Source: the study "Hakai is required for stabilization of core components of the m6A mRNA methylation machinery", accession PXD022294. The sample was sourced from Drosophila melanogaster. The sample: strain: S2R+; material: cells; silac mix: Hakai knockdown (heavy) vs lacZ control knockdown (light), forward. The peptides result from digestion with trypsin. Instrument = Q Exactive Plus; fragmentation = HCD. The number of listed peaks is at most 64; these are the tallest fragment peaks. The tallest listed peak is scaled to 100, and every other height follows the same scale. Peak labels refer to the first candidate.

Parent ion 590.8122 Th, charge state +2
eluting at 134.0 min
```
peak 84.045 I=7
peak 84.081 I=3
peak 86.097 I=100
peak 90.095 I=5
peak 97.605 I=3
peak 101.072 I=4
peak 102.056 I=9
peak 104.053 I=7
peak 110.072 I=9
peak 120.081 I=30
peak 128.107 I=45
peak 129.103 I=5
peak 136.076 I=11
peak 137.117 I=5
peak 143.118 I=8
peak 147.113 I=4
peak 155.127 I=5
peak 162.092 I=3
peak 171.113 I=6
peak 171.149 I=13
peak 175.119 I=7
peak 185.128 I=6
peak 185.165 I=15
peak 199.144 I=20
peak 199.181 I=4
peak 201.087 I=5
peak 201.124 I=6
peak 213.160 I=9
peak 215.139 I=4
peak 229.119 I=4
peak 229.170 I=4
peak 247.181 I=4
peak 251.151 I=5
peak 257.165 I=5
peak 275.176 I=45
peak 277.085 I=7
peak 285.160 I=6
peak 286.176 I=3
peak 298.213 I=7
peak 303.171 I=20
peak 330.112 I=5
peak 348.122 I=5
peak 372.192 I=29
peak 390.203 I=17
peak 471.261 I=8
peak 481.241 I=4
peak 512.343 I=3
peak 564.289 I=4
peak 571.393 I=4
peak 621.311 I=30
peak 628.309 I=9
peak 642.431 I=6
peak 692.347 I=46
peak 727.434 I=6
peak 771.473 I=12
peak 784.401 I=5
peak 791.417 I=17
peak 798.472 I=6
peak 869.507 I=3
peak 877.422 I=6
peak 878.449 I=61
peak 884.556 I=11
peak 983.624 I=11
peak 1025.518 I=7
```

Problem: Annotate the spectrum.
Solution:
mz,ion
175.12,y1
564.29,y4
621.31,y5
692.35,y6
791.42,y7
878.45,y8
1025.52,y9
303.17,b2
390.20,b3
285.16,b2-H2O
372.19,b3-H2O
471.26,b4-H2O
128.11,a1
275.18,a2
143.12,int. VA-CO
171.11,int. VA
84.05,Q-NH3 immonium
86.10,L/I immonium
101.07,Q immonium
120.08,F immonium

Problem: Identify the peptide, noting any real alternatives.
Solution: (ac)-IFSVAGFQNR 0.85; something else 0.15

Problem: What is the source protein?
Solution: Uncharacterized protein, isoform D (CG14308, Q9VE69), residues 22 to 31; number of other genes with the same peptide: 1.

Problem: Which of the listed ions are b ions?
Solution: b2 and b3.